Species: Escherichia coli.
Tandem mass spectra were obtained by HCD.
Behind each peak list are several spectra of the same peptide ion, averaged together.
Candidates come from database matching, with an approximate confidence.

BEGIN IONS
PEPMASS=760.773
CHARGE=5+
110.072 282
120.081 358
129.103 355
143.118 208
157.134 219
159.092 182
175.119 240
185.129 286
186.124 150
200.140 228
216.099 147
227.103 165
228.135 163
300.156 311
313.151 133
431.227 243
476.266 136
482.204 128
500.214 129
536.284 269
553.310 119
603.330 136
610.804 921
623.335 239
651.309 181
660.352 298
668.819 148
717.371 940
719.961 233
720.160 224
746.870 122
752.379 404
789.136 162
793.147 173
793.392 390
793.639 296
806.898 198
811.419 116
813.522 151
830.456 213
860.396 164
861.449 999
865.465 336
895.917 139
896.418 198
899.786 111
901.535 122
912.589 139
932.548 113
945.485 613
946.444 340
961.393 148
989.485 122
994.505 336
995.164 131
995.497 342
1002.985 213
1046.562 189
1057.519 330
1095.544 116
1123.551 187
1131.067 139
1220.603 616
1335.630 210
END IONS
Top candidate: FGPTN(+0.98)IWDTAAGHAVAAAAGAHVHDWQGKPLDYTPR (90%)
PTMs: deamidation on N5
Monoisotopic mass: 3798.8291 Da
Intensity explained: 27%
Identified fragments: immonium H (110.072), immonium F (120.081), immonium W (159.092), y1 (175.119), y7 2+ (431.227), b5-H2O (500.214), y4 (536.284), y5 (651.309), y34 5+ (719.961), y34 5+ iso1 (720.160), y13 2+ (806.898), y7 (861.449), y29 3+ (995.164), y29 3+ iso1 (995.497), y9 (1046.562), y20 2+ (1095.544), y21 2+ (1131.067)